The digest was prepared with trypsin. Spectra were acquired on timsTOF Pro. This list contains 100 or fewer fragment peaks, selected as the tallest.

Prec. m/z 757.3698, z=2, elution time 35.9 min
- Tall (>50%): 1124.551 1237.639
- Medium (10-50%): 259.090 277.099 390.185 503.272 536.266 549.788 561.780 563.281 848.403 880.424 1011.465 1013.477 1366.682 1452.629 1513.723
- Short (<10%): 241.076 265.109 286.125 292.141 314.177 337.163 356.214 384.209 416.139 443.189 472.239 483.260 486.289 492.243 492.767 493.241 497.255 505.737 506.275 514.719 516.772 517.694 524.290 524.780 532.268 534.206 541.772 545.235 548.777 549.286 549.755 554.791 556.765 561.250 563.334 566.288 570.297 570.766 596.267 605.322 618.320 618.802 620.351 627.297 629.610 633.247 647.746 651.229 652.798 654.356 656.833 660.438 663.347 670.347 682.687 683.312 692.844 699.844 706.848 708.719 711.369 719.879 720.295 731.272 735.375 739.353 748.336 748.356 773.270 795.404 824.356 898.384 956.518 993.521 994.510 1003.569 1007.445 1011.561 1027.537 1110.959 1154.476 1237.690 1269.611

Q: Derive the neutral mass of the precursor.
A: Result 1512.725 Da; calc: (m/z − 1.00728) × 2.

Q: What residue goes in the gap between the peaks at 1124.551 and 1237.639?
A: The separation is 113.088, consistent with leucine or isoleucine (L/I) at residue mass 113.084.

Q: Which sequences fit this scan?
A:
1. MIGPHPTGGYILEE (99%)

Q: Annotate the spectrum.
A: y2-H2O at 259.09 | y2 at 277.10 | internal GPH at 292.14 | y3 at 390.19 | y4 at 503.27 | b5 at 536.27 | precursor-H2O++ at 748.36 | b9 at 848.40 | b10 at 1011.47 | b11 at 1124.55 | b12 at 1237.64 | y12 at 1269.61 | b13 at 1366.68 | precursor at 1513.72

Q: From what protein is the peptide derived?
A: 3-hydroxybutyryl-CoA dehydratase (CCNA_03613, A0A0H3CC15), residues 1 to 14.